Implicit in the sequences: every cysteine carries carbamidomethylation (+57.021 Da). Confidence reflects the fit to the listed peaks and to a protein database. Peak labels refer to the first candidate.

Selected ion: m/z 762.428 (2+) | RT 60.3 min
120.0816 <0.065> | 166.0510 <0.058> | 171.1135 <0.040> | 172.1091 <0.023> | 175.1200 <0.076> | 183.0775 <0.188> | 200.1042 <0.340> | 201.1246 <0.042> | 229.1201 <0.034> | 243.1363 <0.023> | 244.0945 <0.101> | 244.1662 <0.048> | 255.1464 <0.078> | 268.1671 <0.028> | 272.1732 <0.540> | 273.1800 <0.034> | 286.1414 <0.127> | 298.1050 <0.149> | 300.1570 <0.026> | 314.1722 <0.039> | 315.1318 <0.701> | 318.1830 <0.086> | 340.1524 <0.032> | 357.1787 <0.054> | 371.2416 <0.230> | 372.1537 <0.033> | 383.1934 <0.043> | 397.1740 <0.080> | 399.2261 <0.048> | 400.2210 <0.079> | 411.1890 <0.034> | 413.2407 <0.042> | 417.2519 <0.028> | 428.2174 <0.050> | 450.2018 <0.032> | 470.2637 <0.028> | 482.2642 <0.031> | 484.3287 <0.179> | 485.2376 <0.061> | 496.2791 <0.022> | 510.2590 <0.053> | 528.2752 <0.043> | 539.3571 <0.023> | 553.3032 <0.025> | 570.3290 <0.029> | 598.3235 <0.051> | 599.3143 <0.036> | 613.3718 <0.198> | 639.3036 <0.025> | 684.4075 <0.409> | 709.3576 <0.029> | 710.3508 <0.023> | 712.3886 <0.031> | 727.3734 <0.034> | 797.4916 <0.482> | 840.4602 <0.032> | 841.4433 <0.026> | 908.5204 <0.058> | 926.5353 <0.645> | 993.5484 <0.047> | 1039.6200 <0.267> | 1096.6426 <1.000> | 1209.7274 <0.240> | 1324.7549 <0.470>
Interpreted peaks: int LG 171.1135, a2 172.1091, y1 175.1200, b2-NH3 183.0775, b2 200.1042, int DL-CO 201.1246, int DL 229.1201, int LE 243.1363, int QD 244.0945, y2-NH3 255.1464, y2 272.1732, int DLG 286.1414, b3-NH3 298.1050, int GLE 300.1570, int ELA 314.1722, b3 315.1318, int QDL 357.1787, y3 371.2416, int DLGL 399.2261, a4 400.2210, b4-NH3 411.1890, int LGLE 413.2407, b4 428.2174, y4 484.3287, b5 485.2376, a6 570.3290, b6 598.3235, y5 613.3718, y6 684.4075, b7-H2O 709.3576, b7 727.3734, y7 797.4916, y8-H2O 908.5204, y8 926.5353, y9 1039.6200, y10 1096.6426, y11 1209.7274, y12 1324.7549
First choice: AQDLGLELAELVPR - 0.99
Modified residues: none
Residues whose order the peaks leave open: A1-Q2

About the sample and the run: The sample was sourced from Homo sapiens. Fragmented by HCD.